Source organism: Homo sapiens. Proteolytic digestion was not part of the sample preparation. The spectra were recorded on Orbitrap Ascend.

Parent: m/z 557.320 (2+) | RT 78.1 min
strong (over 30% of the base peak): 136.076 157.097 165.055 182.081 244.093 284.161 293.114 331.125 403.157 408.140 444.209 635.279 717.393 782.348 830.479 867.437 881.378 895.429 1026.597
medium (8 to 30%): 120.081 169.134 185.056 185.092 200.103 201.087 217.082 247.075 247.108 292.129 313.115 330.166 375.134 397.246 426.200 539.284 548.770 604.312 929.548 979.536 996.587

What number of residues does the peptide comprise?
10 residues in total.

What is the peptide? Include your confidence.
SPVIIKEWAA
Estimated probability: 99%
Not ruled out: -

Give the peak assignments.
604.312 y5+, 717.393 y6+, 830.479 y7+, 929.548 y8+, 1026.597 y9+, 185.092 b2+, 284.161 b3+, 397.246 b4+, 157.097 a2+

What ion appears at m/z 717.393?
What appears at m/z 717.393 is y6+, namely the last 6 residues (IKEWAA), charge 1+.